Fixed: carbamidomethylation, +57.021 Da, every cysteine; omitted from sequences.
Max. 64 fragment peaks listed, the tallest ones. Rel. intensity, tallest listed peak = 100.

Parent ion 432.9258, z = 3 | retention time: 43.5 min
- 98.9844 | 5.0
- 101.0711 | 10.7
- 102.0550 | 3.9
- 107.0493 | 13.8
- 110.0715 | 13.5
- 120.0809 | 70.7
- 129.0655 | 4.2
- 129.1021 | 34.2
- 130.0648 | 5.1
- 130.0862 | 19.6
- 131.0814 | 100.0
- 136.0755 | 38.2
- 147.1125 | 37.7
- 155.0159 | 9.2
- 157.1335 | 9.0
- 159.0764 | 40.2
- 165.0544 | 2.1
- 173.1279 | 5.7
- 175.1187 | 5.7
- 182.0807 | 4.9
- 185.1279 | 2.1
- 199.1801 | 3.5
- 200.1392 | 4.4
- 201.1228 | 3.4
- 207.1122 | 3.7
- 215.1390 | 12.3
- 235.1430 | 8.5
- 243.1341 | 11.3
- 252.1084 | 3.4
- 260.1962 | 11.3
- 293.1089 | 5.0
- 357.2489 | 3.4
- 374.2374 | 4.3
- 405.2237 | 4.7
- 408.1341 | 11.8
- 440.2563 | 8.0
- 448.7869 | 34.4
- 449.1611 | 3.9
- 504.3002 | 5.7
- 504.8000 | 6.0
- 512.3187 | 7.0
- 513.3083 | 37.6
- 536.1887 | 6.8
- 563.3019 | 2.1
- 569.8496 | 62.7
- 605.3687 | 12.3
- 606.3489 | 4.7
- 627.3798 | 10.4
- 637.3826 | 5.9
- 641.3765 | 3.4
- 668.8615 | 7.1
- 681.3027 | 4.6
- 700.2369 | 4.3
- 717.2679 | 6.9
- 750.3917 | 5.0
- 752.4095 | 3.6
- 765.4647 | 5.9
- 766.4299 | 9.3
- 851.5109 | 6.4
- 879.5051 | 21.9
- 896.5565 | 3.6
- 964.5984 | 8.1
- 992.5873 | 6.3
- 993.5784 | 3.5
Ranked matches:
* SALELRPGVNIK 99%
Modified residues: none; Elemental formula: C57H101N17O17; Calculated mass: 1295.7561 Da; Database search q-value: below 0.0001; Neutral mass: 1295.756 Da; Order taken from the database: L5-R6, P7-V9
Interpreted peaks: 147.1125 y1 +K | 260.1962 y2 +I | 374.2374 y3 +N | 627.3798 y6 +PGV | 448.7869 y8^2 +LR | 513.3083 y9^2 +E | 569.8496 y10^2 +L | 605.3687 y11^2 +A | 159.0764 b2 +SA | 129.1021 y1-18 | 130.0862 y1-17 | 504.3002 y9-18^2 | 504.8000 y9-17^2 | 131.0814 a2 | 157.1335 internal AL-28 | 185.1279 internal AL | 215.1390 internal LE-28 | 243.1341 internal LE | 512.3187 internal LELR | 102.0550 immonium E

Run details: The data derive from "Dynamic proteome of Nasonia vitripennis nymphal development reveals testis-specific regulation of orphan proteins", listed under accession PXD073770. The specimen is from Nasonia vitripennis. The peptides come from proteins digested with trypsin. Data acquired on Q Exactive HF.